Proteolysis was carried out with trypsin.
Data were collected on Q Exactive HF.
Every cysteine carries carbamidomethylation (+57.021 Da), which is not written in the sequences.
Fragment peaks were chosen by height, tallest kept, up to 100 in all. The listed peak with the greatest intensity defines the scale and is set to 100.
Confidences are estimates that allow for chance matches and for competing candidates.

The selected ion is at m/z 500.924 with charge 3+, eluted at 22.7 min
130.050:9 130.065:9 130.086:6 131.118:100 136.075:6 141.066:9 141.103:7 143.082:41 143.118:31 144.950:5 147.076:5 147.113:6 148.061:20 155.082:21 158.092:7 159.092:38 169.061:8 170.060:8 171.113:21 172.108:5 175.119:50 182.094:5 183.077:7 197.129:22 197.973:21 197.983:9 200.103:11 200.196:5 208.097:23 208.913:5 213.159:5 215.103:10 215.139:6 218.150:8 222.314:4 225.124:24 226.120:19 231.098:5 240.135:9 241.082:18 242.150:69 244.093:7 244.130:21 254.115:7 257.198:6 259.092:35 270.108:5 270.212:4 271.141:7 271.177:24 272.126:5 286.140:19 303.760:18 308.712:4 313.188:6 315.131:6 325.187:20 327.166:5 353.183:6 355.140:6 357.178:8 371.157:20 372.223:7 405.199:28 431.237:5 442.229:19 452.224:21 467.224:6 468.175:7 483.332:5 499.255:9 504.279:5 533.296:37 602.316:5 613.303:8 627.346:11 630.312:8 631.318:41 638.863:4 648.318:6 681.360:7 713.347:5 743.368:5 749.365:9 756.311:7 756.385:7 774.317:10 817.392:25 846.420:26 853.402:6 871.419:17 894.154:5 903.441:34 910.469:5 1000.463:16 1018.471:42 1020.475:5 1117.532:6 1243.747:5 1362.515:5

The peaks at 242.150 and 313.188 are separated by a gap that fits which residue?
gap=71.038; residue=alanine (A); residue mass=71.037

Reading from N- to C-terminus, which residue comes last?
Glutamate, E.

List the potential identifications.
{"LQAAVDGPTDKKEE": "confident"}

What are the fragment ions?
130.050: y1-H2O
148.061: y1
225.124: b2-NH3
242.150: b2
259.092: y2-H2O
270.108: internal-DGP
271.141: internal-QAA
272.126: internal-VDG
286.140: internal-AVD
313.188: b3
357.178: internal-AAVD
371.157: internal-DGPT
372.223: internal-DKK
405.199: y3
442.229: internal-PTDK
452.224: y8++
533.296: y4
630.312: y12++
648.318: y5
749.365: y6
846.420: y7
903.441: y8
1000.463: y9-H2O
1018.471: y9
1117.532: y10

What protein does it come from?
B-cell receptor-associated protein (BCAP31, A0A3Q2HD05), residues 253 to 266.

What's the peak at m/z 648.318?
m/z 648.318 represents y5, namely the last 5 residues (DKKEE), charge 1+.

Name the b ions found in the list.
b2 and b3.